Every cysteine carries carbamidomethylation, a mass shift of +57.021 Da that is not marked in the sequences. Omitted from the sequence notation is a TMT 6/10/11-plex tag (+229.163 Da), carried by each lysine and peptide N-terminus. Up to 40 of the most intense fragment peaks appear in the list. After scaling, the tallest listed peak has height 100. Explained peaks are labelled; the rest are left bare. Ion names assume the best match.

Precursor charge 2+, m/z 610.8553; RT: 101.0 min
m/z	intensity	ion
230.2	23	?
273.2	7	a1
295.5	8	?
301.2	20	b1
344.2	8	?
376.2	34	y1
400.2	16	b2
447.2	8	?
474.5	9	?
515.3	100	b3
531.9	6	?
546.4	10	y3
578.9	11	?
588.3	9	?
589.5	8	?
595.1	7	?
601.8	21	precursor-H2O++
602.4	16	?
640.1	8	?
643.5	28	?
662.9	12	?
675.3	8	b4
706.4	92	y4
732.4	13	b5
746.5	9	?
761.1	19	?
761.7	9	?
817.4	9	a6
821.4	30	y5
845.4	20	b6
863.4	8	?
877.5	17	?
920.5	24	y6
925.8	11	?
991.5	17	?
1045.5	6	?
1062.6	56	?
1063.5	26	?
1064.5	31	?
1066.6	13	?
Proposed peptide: AVDCGIK
Estimated confidence: 50%
Close rivals: AVDCGLK [50%]
The sequence fits with Ile and with Leu.
Measured neutral mass: 1219.696 Da

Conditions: Derived from Rattus norvegicus. The sample: strain: Han Wistar (RjHan:WI); time: 12 weeks on diet; diet: CDAA and CSAA animals mixed in one TMT plex. Digestion: trypsin. The measurements used Orbitrap Fusion Lumos as the mass spectrometer and CID for fragmentation. Fragment m/z values are accurate only to about 0.5.